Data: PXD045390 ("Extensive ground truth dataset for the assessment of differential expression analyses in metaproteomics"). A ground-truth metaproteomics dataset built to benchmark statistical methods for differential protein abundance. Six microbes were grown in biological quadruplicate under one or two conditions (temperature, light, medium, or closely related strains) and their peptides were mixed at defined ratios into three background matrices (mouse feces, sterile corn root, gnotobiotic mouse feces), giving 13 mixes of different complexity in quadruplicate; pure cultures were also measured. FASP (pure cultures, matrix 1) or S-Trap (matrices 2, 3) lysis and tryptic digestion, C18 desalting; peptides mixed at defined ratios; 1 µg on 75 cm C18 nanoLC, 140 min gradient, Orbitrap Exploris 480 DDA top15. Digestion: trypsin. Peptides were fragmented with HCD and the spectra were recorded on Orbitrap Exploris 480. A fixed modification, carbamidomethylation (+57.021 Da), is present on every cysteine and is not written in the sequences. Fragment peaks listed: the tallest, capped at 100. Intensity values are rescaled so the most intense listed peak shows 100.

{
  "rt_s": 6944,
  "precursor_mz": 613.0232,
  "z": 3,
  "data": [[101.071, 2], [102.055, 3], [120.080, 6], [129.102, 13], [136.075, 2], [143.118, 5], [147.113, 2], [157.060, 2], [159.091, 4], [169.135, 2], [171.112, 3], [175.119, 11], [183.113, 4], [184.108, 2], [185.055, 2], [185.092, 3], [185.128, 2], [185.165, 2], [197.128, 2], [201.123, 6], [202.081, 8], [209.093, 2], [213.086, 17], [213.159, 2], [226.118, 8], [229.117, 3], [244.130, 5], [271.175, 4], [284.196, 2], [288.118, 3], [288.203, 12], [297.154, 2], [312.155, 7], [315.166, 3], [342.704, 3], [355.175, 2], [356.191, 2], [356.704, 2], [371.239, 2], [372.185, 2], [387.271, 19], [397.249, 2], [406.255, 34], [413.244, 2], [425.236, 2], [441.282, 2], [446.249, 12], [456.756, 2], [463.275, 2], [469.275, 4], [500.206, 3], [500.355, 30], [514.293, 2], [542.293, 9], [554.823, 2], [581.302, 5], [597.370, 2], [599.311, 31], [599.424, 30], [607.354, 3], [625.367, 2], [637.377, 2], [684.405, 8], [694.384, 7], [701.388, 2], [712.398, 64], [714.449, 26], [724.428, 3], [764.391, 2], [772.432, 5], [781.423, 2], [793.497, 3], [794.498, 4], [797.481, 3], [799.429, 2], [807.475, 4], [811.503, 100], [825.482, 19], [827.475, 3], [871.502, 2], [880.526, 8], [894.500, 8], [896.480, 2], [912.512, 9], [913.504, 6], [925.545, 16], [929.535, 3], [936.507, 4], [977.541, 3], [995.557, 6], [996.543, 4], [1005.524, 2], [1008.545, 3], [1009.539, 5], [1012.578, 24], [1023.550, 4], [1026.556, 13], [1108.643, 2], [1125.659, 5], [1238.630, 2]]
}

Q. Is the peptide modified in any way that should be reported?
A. No modification to report.

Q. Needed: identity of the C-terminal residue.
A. R, arginine.

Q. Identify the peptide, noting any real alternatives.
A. DKGAGLGILSNPDVLVLR
Certainty: probable, 95%

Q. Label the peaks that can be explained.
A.
143.118  internal-GL-28
171.112  internal-GL
175.119  y1
183.113  internal-LS-18
185.092  internal-PD-28
185.165  internal-VL-28
201.123  internal-LS
202.081  internal-SN
213.086  internal-PD
213.159  internal-VL
226.118  b2-18
244.130  b2
271.175  y2-17
284.196  internal-LGI
288.203  y2
297.154  internal-LSN-18
312.155  internal-PDV
315.166  internal-LSN
356.704  b8(2+)
372.185  b4
387.271  y3
397.249  y7-18(2+)
406.255  y7(2+)
413.244  b9(2+)
425.236  internal-PDVL
456.756  b10(2+)
463.275  y8(2+)
500.355  y4
542.293  b6
554.823  y10-17(2+)
581.302  b7-18
599.311  b7
599.424  y5
684.405  a8
694.384  b8-18
712.398  b8
714.449  y6
724.428  y14-18(2+)
793.497  y7-18
794.498  y7-18 13C
797.481  a9
807.475  b9-18
811.503  y7
825.482  b9
894.500  b10-18
912.512  b10
925.545  y8
995.557  y9-17
1008.545  b11-18
1009.539  b11-17
1012.578  y9
1026.556  b11
1108.643  y10-17
1125.659  y10
1238.630  b13